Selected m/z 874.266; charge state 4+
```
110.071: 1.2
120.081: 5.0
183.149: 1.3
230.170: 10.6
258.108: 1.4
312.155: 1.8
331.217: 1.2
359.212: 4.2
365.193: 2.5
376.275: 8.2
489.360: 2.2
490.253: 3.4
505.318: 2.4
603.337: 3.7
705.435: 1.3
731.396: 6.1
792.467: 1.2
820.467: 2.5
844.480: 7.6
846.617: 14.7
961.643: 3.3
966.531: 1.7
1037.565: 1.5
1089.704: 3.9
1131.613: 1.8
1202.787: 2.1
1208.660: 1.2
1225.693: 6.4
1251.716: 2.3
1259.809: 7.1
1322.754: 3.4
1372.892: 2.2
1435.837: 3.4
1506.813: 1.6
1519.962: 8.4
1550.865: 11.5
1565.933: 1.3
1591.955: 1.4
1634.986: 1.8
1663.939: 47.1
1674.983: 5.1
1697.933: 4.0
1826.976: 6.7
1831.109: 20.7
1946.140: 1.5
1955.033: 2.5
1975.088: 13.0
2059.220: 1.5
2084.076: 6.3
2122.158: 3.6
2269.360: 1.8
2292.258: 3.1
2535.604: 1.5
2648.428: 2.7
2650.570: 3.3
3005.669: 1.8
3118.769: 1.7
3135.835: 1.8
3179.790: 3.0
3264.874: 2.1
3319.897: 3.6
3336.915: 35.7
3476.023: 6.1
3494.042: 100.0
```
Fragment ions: 376.275 is y1 +K(+229.16), 489.360 is y2 +I, 846.617 is y3 +K(+229.16), 961.643 is y4 +D, 1089.704 is y5 +Q, 1202.787 is y6 +L, 1259.809 is y7 +G, 1372.892 is y8 +L, 1519.962 is y9 +F, 1634.986 is y10 +D, 1831.109 is y12 +PV, 1946.140 is y13 +D, 2059.220 is y14 +L, 2269.360 is y16 +PI, 2650.570 is y20, 3135.835 is y24, 359.212 is b1 +(+229.16)-E, 490.253 is b2 +M, 603.337 is b3 +I, 731.396 is b4 +Q, 844.480 is b5 +L, 1225.693 is b9, 1322.754 is b10 +P, 1435.837 is b11 +I, 1663.939 is b13 +LD, 1975.088 is b16 +PVD, 2122.158 is b17 +F, 2292.258 is b19 +LG, 2648.428 is b22 +LQD, 3005.669 is b23 +K(+229.16), 3118.769 is b24 +I, 1208.660 is b9-17, 331.217 is a1, 3494.042 is precursor, 312.155 is int(DPV), 120.081 is imm F, 230.170 is intact tag
Assignment: (+229.16)-EMIQLPGARPILDPVDFLGLQDK(+229.16)IK(+229.16)
Estimated confidence: 99%
Mods: a TMT 6/10/11-plex tag on the N-terminus, a TMT 6/10/11-plex tag on K23 and a TMT 6/10/11-plex tag on K25; Chemical formula: C152[13C]12H272N35[15N]3O42S; Backbone bonds with an ion: 20 of 24; From protein: NADPH:adrenodoxin oxidoreductase, mitochondrial (FDXR, P22570); Protein's organism: Homo sapiens; Measured neutral mass: 3493.035 Da; Order taken from the database: P6-R9, P14-V15

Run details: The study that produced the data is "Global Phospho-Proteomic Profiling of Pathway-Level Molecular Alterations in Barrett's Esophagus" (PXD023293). The biological source of the sample is Homo sapiens. The sample was digested using trypsin. MS used: Q Exactive HF-X. These are deconvoluted peaks, so an ion of higher charge, the precursor included, can appear at its 1+ m/z.